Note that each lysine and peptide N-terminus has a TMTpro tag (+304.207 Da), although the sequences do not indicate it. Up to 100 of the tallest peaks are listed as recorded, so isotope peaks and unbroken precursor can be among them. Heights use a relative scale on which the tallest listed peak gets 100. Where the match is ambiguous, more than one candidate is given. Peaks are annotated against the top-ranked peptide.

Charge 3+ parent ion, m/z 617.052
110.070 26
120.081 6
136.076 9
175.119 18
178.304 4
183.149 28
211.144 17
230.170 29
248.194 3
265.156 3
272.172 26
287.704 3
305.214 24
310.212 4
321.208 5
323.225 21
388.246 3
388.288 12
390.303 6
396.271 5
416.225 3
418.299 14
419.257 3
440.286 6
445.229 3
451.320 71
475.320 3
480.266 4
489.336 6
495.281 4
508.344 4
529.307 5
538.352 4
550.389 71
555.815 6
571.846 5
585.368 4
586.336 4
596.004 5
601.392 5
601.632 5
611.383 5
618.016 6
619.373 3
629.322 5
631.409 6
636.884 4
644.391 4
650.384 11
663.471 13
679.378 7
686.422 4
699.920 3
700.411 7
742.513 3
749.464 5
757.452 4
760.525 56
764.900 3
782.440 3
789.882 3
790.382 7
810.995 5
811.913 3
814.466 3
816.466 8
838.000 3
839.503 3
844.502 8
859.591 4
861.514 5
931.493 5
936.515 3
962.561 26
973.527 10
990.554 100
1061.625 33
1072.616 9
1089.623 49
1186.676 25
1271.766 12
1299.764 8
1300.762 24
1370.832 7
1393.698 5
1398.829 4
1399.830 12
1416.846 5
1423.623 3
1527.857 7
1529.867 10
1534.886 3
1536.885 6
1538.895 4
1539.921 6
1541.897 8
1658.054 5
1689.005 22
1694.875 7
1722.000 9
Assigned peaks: y1 +K = 451.320; y2 +V = 550.389; y3 +I = 663.471; y4 +P = 760.525; y5 +V = 859.591; b1 +L = 418.299; b2^2 +R = 287.704; b3^2 +A = 323.225; b5 +ES = 861.514; b6 +E = 990.554; b7 +V = 1089.623; b8 +P = 1186.676; b9 +I = 1299.764; b9^2 = 650.384; b10 +V = 1398.829; b10^2 = 699.920; y4-H2O = 742.513; b4-NH3 = 757.452; b6-NH3 = 973.527; a1 = 390.303; a6 = 962.561; a7 = 1061.625; a9 = 1271.766; a10 = 1370.832; int PI-CO = 183.149; int PI = 211.144; int VPI = 310.212; intact tag = 305.214
Peptide candidates:
* LRAESEVPIVK (secure, 99%)
Mods: only the fixed ones
Intensity explained: 56%
Backbone bonds with an ion: 9 of 10
Organism: Mus musculus
Measured neutral mass: 1848.134 Da
Residues the ladder does not order: E4-S5

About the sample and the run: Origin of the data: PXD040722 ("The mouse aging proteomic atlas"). The sample analysed here came from Mus musculus. Conditions of this sample: strain: C57BL/6J; genotype: wild type; mixed in run: ages 6, 15, 24 and 30 months. The protease here was trypsin. Instrument of acquisition: Orbitrap Fusion Lumos.